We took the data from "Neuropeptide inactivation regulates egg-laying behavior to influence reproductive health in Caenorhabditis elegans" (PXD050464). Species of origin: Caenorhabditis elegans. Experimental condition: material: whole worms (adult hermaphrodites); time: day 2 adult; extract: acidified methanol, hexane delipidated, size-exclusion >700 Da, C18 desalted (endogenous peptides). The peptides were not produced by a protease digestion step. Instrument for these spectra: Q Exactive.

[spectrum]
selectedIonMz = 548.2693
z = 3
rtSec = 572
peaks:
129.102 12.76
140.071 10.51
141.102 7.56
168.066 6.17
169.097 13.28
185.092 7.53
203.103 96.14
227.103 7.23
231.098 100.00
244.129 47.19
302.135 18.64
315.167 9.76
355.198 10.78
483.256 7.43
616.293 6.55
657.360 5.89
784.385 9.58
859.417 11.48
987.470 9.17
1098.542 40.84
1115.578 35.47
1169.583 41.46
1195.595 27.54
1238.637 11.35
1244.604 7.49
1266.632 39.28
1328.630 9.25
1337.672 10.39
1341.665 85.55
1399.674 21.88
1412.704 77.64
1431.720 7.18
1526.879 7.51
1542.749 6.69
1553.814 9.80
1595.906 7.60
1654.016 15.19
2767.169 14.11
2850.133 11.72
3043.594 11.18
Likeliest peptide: TEAPEKQSDVKDAPAG, probability 99%
Theoretical neutral mass: 1641.7846 Da; Backbone bonds with an ion: 9 of 15; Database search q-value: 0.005; Observed mass: 1641.786 Da; Stretches of unproven order: T1-E2, S8-D9, V10-D12, P14-G16
Peak annotations: 141.102 is internal AP-CO | 169.097 is internal AP | 203.103 is a2 | 227.103 is internal PE | 231.098 is b2 | 244.129 is y3 | 302.135 is b3 | 315.167 is y4 | 355.198 is internal PEK | 483.256 is internal PEKQ | 657.360 is y7 | 784.385 is b7 | 859.417 is y9 | 987.470 is y10 | 1098.542 is y11-NH3 | 1115.578 is y11 | 1195.595 is b11-H2O | 1244.604 is y12 | 1328.630 is b12 | 1341.665 is y13 | 1399.674 is b13 | 1412.704 is y14